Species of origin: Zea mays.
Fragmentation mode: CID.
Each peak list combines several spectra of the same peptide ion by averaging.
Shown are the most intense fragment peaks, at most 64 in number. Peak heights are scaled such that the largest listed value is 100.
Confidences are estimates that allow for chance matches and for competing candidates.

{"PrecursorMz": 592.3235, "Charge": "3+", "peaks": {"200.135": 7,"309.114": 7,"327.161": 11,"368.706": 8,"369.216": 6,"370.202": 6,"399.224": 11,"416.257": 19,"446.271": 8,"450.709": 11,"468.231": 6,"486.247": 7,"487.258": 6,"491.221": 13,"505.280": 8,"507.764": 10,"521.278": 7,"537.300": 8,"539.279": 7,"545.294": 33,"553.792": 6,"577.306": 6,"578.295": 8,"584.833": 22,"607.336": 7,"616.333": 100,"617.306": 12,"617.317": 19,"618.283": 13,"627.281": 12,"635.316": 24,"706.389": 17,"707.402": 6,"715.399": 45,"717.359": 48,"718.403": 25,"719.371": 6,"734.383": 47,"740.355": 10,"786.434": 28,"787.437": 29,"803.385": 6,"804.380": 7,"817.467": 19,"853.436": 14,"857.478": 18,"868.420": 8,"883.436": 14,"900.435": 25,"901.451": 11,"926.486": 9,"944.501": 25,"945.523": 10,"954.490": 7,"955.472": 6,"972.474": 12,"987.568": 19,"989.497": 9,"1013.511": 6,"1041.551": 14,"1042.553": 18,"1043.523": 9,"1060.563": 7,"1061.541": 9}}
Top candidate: QVVNHGVPSAAVAELQR 0.99
Modifications: none; Explained intensity: 56%
Peak annotations:
  416.257 y3 +LQR
  545.294 y4 +E
  616.333 y5 +A
  715.399 y6 +V
  786.434 y7 +A
  857.478 y8 +A
  944.501 y9 +S
  1041.551 y10 +P
  521.278 y10^2
  578.295 b5
  635.316 b6 +G
  734.383 b7 +V
  989.497 b10 +PSA
  399.224 y3-17
  926.486 y9-18
  617.306 b6-18
  618.283 b6-17
  717.359 b7-17
  972.474 b10-17
  486.247 b10-18^2
  200.135 a2
  706.389 a7
  327.161 PSAA internal
  707.402 a7 isotope
  1042.553 y10 isotope